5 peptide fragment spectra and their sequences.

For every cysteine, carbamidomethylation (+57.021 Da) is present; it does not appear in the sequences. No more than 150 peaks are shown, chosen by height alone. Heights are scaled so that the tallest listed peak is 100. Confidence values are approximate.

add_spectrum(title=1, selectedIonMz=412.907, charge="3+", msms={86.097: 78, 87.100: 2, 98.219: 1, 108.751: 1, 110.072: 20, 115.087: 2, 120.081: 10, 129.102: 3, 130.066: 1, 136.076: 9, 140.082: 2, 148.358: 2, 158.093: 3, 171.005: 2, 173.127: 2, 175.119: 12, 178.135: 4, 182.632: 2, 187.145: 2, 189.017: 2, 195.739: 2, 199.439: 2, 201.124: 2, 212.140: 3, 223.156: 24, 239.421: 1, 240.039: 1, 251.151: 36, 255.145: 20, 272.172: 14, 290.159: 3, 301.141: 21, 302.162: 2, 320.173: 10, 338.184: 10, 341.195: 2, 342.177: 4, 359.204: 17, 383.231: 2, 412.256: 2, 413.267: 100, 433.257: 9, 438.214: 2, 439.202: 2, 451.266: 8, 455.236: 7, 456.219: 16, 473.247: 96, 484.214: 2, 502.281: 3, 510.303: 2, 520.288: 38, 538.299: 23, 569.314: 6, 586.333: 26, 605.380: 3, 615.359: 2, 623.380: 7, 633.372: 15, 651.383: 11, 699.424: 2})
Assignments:
175.12 → y1
272.17 → y2
359.20 → y3
473.25 → y4
586.33 → y5
251.15 → b2
338.18 → b3
451.27 → b4
538.30 → b5
651.38 → b6
158.09 → y1-NH3
255.15 → y2-NH3
341.20 → y3-H2O
342.18 → y3-NH3
455.24 → y4-H2O
456.22 → y4-NH3
320.17 → b3-H2O
433.26 → b4-H2O
520.29 → b5-H2O
633.37 → b6-H2O
223.16 → a2
510.30 → a5
173.13 → int(IS-CO)
201.12 → int(IS)
86.10 → immonium L/I
110.07 → immonium H
87.10 → immonium L/I isotope
Candidate: HISISLINSPR, probability 99%
Modified residues: none | Calculated mass: 1235.6986 Da | Neutral mass: 1235.699 Da | Stretches of unproven order: H1-I2

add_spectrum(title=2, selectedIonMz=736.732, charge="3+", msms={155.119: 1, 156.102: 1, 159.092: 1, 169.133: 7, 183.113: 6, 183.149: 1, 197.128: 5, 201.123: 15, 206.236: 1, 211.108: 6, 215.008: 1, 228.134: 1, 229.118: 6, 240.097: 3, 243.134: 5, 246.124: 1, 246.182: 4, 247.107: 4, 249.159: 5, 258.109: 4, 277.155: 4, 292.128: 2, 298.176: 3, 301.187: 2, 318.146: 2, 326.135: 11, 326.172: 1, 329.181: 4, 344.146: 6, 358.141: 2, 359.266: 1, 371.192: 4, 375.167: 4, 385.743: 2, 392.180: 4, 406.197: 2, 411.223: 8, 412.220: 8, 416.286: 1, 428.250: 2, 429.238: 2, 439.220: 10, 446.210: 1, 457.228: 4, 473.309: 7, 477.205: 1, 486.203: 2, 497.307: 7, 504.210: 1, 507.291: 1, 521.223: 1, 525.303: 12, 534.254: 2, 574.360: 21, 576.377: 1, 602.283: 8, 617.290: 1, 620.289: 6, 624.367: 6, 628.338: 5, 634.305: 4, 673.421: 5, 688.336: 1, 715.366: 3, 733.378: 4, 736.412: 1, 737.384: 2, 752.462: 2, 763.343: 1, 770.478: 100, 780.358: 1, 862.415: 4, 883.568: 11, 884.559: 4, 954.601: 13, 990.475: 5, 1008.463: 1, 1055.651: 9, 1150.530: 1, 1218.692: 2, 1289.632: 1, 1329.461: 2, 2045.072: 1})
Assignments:
246.18 → y2
359.27 → y3
416.29 → y4
473.31 → y5
574.36 → y6
673.42 → y7
770.48 → y8
385.74 → y8 2+
883.57 → y9
954.60 → y10
1055.65 → y11
1218.69 → y12
229.12 → b2
344.15 → b3
457.23 → b4
620.29 → b5
733.38 → b6
862.42 → b7
990.48 → b8
752.46 → y8-H2O
211.11 → b2-H2O
326.14 → b3-H2O
439.22 → b4-H2O
602.28 → b5-H2O
715.37 → b6-H2O
2045.07 → b19-NH3
201.12 → a2
429.24 → a4
169.13 → int(PV-CO)
197.13 → int(PV)
228.13 → int(GGI)
240.10 → int(EQ-H2O)
243.13 → int(LE)
249.16 → int(LY-CO)
258.11 → int(EQ)
277.16 → int(LY)
292.13 → int(QY)
298.18 → int(PVT)
329.18 → int(TGGI)
371.19 → int(LEQ)
392.18 → int(DLY)
406.20 → int(YLE)
412.22 → int(PVTGG)
525.30 → int(PVTGGI)
534.25 → int(YLEQ)
Candidate: EVDLYLEQYTALPVTGGIVK, probability 99%
Modified residues: none | Calculated mass: 2207.1726 Da | Neutral mass: 2207.174 Da | Stretches of unproven order: E1-V2, V19-K20

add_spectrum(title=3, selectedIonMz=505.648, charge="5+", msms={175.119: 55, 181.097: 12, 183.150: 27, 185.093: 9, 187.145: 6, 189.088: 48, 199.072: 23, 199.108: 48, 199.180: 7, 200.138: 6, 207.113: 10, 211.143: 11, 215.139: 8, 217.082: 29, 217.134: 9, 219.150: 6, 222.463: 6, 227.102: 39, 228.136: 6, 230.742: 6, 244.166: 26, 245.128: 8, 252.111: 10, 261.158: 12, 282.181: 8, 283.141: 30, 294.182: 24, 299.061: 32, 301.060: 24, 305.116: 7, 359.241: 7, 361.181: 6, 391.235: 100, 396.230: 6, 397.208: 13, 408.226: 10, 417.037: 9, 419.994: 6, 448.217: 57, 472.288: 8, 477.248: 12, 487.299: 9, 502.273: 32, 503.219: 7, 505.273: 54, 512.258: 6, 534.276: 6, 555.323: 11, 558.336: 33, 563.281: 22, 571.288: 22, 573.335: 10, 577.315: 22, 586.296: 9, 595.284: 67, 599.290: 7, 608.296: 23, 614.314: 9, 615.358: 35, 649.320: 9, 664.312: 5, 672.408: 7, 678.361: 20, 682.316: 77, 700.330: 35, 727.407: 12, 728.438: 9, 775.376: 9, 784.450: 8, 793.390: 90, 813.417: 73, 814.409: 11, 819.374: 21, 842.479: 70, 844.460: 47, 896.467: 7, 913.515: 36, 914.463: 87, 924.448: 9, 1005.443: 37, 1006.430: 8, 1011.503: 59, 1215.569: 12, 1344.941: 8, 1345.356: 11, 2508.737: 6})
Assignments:
175.12 → y1
361.18 → y3
181.10 → y3 2+
448.22 → y4
595.28 → y5
682.32 → y6
819.37 → y7
1005.44 → y9
503.22 → y9 2+
1215.57 → y11
608.30 → y11 2+
185.09 → b2
664.31 → y6-H2O
599.29 → y11-H2O 2+
282.18 → int(PIA)
397.21 → int(PIAD)
477.25 → int(PEIH)
Candidate: [Acetyl]-AAPEIHHLFHNPIADHSFSADR, probability 90%
Modified residues: acetylation on the N-terminus | Calculated mass: 2523.2044 Da | Organism: Verticillium dahliae | Neutral mass: 2523.204 Da | Stretches of unproven order: A1-A2, P3-N11, P12-I13, A14-D15, A20-D21

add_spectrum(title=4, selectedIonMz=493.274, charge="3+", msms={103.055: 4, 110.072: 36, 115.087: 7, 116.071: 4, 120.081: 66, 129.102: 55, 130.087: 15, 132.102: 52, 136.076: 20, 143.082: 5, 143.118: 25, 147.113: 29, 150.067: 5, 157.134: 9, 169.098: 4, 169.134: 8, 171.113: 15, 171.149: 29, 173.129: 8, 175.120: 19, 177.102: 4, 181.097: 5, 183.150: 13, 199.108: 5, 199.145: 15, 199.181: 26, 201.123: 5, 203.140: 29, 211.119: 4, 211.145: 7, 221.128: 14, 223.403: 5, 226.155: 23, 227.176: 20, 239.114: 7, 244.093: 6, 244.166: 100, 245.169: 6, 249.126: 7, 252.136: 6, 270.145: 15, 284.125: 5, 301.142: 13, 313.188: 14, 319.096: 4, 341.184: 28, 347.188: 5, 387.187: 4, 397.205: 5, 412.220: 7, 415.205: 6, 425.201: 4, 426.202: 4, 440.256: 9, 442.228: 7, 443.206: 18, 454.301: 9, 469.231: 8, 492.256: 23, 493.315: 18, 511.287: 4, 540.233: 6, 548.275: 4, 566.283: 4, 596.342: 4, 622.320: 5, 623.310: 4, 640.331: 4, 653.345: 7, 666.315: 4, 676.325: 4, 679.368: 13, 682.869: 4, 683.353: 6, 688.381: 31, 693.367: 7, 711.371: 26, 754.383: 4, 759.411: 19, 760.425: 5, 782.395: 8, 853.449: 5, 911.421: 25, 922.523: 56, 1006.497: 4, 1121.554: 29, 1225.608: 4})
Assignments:
147.11 → y1
244.17 → y2
454.30 → y4
922.52 → y8
682.87 → y12 2+
171.11 → b2
653.35 → b6
1121.55 → b10
129.10 → y1-H2O
130.09 → y1-NH3
226.16 → y2-H2O
1006.50 → b9-H2O
143.12 → a2
443.21 → int(GFTH)
469.23 → int(PIEE)
566.28 → int(PIEEP)
679.37 → int(PIEEPI)
110.07 → immonium H
120.08 → immonium F
245.17 → y2 isotope
Candidate: LGFTHPIEEPIPK, probability 99%
Modified residues: none | Calculated mass: 1476.7977 Da | Organism: Verticillium dahliae | Neutral mass: 1476.800 Da | Stretches of unproven order: F3-H5, I7-E9

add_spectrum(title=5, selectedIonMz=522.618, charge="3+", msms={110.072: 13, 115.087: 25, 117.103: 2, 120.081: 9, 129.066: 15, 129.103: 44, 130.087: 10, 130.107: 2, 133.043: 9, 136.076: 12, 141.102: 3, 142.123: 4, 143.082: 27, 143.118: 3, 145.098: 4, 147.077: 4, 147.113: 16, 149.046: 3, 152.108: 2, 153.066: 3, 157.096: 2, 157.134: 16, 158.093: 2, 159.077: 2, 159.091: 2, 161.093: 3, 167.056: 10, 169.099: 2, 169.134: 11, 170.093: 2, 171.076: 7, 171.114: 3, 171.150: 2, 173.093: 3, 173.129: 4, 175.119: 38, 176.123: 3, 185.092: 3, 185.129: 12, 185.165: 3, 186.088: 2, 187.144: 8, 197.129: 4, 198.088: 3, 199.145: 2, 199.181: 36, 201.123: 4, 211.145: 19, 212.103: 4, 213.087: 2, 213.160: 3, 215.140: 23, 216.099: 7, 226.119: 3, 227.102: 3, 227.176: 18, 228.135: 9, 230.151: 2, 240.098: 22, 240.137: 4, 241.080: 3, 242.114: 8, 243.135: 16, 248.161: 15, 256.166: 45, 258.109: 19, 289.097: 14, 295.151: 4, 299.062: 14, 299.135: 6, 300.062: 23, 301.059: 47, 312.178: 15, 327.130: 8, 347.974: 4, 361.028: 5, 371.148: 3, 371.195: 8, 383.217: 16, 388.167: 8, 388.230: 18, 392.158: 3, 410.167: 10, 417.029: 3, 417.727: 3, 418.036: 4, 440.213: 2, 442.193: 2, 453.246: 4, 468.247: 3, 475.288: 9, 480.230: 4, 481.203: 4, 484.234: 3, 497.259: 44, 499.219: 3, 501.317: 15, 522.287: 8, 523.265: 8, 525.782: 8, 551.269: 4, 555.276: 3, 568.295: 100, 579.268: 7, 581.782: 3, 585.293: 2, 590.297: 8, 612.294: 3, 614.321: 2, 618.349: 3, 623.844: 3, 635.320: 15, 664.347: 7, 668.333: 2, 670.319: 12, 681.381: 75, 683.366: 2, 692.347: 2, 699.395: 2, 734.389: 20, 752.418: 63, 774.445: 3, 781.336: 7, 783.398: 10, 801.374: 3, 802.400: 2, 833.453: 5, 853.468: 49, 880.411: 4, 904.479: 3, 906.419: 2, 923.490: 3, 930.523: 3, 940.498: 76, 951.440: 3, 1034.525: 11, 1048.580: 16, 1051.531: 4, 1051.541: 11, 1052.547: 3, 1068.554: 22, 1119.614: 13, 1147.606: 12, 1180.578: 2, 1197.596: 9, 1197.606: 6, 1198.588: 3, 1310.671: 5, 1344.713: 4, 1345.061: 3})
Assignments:
175.12 → y1
312.18 → y2
383.22 → y3
497.26 → y4
568.30 → y5
681.38 → y6
752.42 → y7
853.47 → y8
940.50 → y9
1068.55 → y10
1197.60 → y11
143.08 → b2
256.17 → b3
158.09 → y1-NH3
295.15 → y2-NH3
480.23 → y4-NH3
551.27 → y5-NH3
664.35 → y6-NH3
1051.53 → y10-NH3
525.78 → y10-H2O 2+
1180.58 → y11-NH3
590.30 → y11-H2O 2+
115.09 → a2
145.10 → int(TA-CO)
157.13 → int(AL-CO)
173.09 → int(TA)
185.13 → int(AL)
186.09 → int(AN)
198.09 → int(QS-H2O)
199.18 → int(LL-CO)
215.14 → int(LE-CO)
216.10 → int(QS)
227.18 → int(LL)
240.10 → int(EQ-H2O)
243.14 → int(LE)
258.11 → int(EQ)
371.20 → int(LEQ)
110.07 → immonium H
176.12 → y1 isotope
Candidate: AALLEQSTALANAHR, probability 99%
Modified residues: none | Calculated mass: 1564.8322 Da | Neutral mass: 1564.832 Da | Stretches of unproven order: none

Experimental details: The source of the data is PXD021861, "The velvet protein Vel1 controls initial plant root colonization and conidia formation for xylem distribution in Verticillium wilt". Sampled organism(s): Verticillium dahliae JR2. Mycelium grown 72 h in potato dextrose medium; lysate GFP-Trap pull-down, glycine elution, chloroform-methanol precipitation, RapiGest, trypsin digestion, StageTip cleanup; nanoLC on PepMap C18 50 cm column, Q Exactive HF, HCD, label-free quantification. Digest: trypsin. What were the spectra measured on? Q Exactive HF. Multiply charged fragments may be listed at their singly charged m/z, since the data were charge-deconvoluted.